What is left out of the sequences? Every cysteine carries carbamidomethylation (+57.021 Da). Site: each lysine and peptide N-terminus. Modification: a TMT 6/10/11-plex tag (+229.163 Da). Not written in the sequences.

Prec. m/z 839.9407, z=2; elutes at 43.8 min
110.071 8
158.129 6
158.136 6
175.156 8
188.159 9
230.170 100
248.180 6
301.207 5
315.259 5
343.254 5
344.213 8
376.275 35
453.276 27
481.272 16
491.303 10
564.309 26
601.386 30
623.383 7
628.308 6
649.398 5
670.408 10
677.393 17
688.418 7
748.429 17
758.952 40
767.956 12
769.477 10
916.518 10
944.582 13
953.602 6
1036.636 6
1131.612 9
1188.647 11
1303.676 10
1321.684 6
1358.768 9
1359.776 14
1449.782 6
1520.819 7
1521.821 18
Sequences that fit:
- GGHM[+15.9949]IAVS[+79.9663]PQK (99%)
PTMs: oxidation on M4 and phosphorylation on S8 | Elemental formula: C64[13C]8H122N17[15N]2O22PS | Bond coverage: 5 of 10 | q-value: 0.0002 | Protein: YEATS domain-containing protein 2 (YEATS2, Q9ULM3) | Protein's organism: Homo sapiens | Measured neutral mass: 1677.867 Da | Order taken from the database: G1-G2, I5-S8, P9-Q10
Peak identities: 110.071: H immonium, 230.170: tag ion, 344.213: b2, 376.275: y1, 453.276: a3, 481.272: b3, 564.309: b4-CH4SO, 601.386: y3, 628.308: b4, 670.408: y4-H3PO4, 677.393: b5-CH4SO, 748.429: b6-CH4SO, 769.477: y5-H3PO4, 953.602: y7-H3PO4

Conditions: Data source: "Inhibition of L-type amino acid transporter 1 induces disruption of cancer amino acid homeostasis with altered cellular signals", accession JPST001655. The sample under study is from Homo sapiens. Conditions of this sample: material: biliary tract cancer cells; strain: KKU-213; time: 30 min; extract: Fe(III)-IMAC phosphopeptide enrichment. The proteins underwent trypsin digestion. Instrument: Q Exactive.